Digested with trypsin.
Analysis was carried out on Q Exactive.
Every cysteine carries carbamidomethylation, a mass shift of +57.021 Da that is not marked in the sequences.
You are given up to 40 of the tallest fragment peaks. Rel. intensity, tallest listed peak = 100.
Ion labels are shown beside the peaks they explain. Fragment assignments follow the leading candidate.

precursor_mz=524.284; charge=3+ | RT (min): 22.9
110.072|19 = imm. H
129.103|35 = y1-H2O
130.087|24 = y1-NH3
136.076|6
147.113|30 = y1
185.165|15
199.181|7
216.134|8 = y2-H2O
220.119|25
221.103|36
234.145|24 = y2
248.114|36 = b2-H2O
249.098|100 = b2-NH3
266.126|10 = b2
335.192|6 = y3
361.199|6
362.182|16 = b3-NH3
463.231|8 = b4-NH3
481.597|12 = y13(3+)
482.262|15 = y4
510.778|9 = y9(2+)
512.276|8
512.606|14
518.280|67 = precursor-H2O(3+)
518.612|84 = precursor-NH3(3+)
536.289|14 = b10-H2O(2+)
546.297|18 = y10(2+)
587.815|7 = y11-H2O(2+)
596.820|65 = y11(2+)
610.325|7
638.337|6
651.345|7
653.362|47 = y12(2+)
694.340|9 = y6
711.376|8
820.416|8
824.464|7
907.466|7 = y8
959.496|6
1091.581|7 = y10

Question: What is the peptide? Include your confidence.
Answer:
1. QHITALGRPDFTSK [firm, 99%]